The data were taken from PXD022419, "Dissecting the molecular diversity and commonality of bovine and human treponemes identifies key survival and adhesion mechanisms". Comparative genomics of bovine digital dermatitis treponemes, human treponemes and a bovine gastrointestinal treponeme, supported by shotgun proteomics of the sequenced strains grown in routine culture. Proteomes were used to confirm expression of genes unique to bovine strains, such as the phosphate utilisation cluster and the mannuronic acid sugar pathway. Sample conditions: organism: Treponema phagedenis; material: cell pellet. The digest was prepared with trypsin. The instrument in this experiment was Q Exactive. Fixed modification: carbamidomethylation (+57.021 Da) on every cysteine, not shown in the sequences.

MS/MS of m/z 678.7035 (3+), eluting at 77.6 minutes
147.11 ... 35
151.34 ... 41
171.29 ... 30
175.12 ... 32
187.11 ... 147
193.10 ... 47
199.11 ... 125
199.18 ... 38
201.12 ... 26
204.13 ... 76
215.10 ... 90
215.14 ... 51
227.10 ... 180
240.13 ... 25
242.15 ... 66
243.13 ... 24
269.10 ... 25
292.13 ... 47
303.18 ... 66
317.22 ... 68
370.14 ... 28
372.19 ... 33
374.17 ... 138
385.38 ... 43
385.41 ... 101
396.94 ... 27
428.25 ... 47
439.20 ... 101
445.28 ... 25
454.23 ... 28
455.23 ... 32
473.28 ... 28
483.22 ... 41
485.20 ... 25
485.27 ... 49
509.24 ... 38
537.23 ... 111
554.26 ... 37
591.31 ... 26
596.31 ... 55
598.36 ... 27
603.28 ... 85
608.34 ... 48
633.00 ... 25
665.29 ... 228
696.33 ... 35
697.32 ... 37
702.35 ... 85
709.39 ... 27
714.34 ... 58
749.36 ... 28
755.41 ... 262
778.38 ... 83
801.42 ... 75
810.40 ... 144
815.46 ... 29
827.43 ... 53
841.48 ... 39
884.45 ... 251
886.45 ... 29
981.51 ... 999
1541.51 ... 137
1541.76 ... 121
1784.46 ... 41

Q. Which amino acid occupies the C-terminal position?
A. Lysine, K.

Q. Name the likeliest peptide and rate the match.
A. DVIQNSGILIPEFYQIGK
Estimated probability: 99%

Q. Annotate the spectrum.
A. y1 = 147.11 | a2 = 187.11 | int(PE-28) = 199.11 | y2 = 204.13 | b2 = 215.10 | int(PE) = 227.10 | int(IQ) = 242.15 | int(YQ) = 292.13 | y3 = 317.22 | int(NSGI) = 372.19 | int(PEF) = 374.17 | y4-17 = 428.25 | int(FYQ) = 439.20 | y4 = 445.28 | int(PEFY) = 537.23 | y5-17 = 591.31 | y5 = 608.34 | int(PEFYQ) = 665.29 | b7-18 = 696.33 | b7-17 = 697.32 | b7 = 714.34 | y6 = 755.41 | int(PEFYQI) = 778.38 | b8-17 = 810.40 | b8 = 827.43 | y7 = 884.45 | y8 = 981.51

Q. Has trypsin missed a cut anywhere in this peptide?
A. Missed sites: 0.

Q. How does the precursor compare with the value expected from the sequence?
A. The m/z calculates to 678.7017, so the error is +2.6 ppm.

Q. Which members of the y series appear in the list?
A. y1, y2, y3, y4, y5, y6, y7 and y8.

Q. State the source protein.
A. RNA polymerase sigma factor RpoD (rpoD, A0A0B7GRD2, Treponema phagedenis), residues 147 to 164.